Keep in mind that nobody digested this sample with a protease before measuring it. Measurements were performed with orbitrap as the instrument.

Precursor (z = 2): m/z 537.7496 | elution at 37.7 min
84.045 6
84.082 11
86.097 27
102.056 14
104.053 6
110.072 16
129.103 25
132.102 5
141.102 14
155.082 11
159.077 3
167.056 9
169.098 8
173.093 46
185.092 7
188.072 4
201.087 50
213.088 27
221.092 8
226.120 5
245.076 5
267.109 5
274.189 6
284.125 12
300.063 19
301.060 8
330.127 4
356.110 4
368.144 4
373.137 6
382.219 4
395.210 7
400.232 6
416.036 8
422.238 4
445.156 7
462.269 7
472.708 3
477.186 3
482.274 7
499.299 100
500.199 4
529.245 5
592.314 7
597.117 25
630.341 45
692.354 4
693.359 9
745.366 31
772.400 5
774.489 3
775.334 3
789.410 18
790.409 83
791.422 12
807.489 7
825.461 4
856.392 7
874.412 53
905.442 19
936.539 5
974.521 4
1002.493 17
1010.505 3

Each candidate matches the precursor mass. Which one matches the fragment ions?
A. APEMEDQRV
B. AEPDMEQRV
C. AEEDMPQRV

C
Matching b and y ions: 2 for A, 3 for B and 8 for C.

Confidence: very strong
Fragment annotation:
| m/z | ion |
|---|---|
| 499.299 | y4 |
| 874.412 | y7 |
| 201.087 | b2 |
| 173.093 | a2 |
| 630.341 | y5 |
| 745.366 | y6 |
| 102.056 | immonium E |
| 856.392 | y7-H2O |
| 482.274 | y4-NH3 |
| 445.156 | b4 |
| 84.045 | immonium E-H2O |
| 104.053 | immonium M |
| 274.189 | y2 |
| 226.120 | internal PQ |
| 245.076 | internal ED |
| 330.127 | b3 |
| 382.219 | internal PQR |